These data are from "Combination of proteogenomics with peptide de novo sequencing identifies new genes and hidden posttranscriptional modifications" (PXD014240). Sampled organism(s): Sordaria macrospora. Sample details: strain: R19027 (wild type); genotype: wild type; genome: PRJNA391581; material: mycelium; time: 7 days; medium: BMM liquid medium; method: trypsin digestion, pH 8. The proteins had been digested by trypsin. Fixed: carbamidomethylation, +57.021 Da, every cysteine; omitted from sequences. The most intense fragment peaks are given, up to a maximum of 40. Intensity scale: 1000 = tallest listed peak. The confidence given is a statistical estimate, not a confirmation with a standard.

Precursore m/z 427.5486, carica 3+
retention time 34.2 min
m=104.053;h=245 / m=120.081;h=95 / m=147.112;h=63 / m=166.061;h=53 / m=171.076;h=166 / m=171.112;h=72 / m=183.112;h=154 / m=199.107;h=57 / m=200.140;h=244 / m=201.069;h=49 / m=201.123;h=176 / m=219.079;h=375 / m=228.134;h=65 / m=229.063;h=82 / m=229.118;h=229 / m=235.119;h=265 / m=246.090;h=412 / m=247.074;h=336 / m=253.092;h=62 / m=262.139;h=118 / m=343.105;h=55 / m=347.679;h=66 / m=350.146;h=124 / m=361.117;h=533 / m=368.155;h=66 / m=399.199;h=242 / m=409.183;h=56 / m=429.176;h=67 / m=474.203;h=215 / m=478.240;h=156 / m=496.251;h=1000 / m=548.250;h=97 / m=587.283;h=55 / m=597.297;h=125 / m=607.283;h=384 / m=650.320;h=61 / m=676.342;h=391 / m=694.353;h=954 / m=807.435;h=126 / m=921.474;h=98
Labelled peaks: {"y1 +K": 147.11, "y2 +D": 262.14, "y3 +H": 399.20, "y4 +P": 496.25, "y5 +T": 597.30, "y6 +P": 694.35, "y6²⁺": 347.68, "y7 +L": 807.44, "y8 +N": 921.47, "b2 +ID": 229.12, "b4 +MN": 474.20, "b5 +L": 587.28, "y4-H2O": 478.24, "y6-H2O": 676.34, "a2": 201.12, "PT-CO internal": 171.11, "PT internal": 199.11, "NL-CO internal": 200.14, "DM-CO internal": 219.08, "NL internal": 228.13, "PH internal": 235.12, "MN internal": 246.09, "DM internal": 247.07, "HD internal": 253.09, "PHD internal": 350.15, "DMN internal": 361.12, "imm. M": 104.05}
Candidate sequences:
1) IDMNLPTPHDK - confident
PTMs: none | Elemental formula: C55H89N15O18S | Calculated monoisotopic mass: 1279.6231 Da | Precursor error: +0.7 ppm | Matched intensity: 83% | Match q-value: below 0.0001 | Taxon: Sordaria macrospora | Measured neutral mass: 1279.624 Da | Stretches of unproven order: I1-D2